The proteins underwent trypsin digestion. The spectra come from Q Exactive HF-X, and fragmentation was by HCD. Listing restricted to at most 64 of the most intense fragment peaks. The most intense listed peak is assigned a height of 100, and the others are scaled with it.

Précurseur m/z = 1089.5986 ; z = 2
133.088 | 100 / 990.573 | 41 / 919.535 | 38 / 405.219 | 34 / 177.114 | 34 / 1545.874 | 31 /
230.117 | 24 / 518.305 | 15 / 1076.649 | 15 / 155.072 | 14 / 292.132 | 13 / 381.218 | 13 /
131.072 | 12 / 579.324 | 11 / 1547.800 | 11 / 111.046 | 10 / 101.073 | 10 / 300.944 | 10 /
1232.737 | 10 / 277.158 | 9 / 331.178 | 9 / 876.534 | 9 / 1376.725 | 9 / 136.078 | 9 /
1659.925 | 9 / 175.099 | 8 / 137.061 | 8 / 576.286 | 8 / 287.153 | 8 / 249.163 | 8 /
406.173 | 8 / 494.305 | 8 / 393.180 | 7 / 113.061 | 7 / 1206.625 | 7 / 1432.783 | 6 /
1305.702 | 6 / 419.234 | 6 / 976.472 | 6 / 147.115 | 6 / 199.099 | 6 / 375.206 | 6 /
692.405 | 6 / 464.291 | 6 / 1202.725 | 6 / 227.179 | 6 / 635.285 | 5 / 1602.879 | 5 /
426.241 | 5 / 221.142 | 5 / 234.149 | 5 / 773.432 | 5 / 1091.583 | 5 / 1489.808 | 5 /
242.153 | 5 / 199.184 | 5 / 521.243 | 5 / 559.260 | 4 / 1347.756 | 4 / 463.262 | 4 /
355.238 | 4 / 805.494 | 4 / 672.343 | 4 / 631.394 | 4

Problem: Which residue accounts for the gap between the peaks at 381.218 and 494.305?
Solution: The step is 113.087; leucine or isoleucine (L/I) has residue mass 113.084 and matches it.

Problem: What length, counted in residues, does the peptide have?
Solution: 19 amino acid residues.

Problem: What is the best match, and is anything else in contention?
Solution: LYQLLDDDLVAPNTLIFSK
Match confidence: 99%
Also possible: none close

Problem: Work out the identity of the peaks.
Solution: immonium Q at 101.073, immonium Y at 136.078, y1 at 147.115, y2 at 234.149, a2 at 249.163, b2 at 277.158, QLL internal at 355.238, y3 at 381.218, b3 at 405.219, PNTL internal at 426.241, y4 at 494.305, b4 at 518.305, b5 at 631.394, y8 at 919.535, b8 at 976.472, y9 at 990.573, y11 at 1202.725, y13 at 1432.783, y14 at 1547.800
Likely co-fragmented peptide: TQYQNPTDGVSIALIDFGLK (2+, m/z 1090.58): b2 at 230.117, b3 at 393.180, y4 at 464.291, b4 at 521.243, y5 at 579.324, b5 at 635.285, y6 at 692.405, y7 at 805.494, y8 at 876.534, y10 at 1076.649, y12 at 1232.737, y15 at 1545.874, y16 at 1659.925